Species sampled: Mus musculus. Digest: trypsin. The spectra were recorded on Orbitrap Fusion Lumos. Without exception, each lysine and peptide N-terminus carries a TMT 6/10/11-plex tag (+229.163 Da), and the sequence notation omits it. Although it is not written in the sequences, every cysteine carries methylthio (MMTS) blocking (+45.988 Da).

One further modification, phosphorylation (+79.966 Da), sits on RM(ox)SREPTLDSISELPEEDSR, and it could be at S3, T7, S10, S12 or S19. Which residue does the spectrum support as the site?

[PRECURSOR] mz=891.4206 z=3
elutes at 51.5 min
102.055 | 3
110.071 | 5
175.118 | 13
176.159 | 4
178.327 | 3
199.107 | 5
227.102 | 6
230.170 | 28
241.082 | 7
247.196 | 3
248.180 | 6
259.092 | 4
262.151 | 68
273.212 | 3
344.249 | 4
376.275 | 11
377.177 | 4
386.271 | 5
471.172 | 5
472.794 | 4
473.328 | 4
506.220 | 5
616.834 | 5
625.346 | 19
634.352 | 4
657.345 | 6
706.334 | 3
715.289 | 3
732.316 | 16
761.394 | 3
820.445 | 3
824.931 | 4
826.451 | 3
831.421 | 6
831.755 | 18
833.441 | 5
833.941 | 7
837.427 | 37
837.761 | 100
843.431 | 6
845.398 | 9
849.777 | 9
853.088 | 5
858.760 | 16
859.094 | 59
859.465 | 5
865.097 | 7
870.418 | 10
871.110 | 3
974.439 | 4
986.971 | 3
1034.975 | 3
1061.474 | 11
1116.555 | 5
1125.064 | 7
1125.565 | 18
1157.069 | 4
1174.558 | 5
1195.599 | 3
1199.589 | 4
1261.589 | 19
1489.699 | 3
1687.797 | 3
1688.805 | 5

RM(ox)S(ph)REPTLDSISELPEEDSR, modified at S3. When tested against y17++ at 986.971 and y15 at 1687.797, the placement at S3 holds and the placement at T7 does not. S3 accounts for y17++ at 986.971, y11 at 1261.589 and y15 at 1687.797, which S10 cannot do. The ion evidence from y17++ at 986.971, y10 at 1174.558 and y11 at 1261.589 matches a modified S3 and not a modification on S12.

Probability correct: 90%
Other contenders: RM(ox)SREPT(ph)LDSISELPEEDSR (confidence 10%)
Fragment assignments (best match): 175.118 y1; 262.151 y2; 377.177 y3; 506.220 y4; 732.316 y6; 845.398 y7; 974.439 y8; 1061.474 y9; 1174.558 y10; 1261.589 y11; 1489.699 y13; 1687.797 y15; 986.971 y17++; 386.271 b1; 706.334 b9++; 715.289 y6-NH3; 657.345 b9-H3PO4++; 1157.069 b18-H3PO4++; 858.760 p-H3PO4+++; 471.172 internal-PEED; 102.055 imm(E); 230.170 whole tag; 1688.805 y15 M+1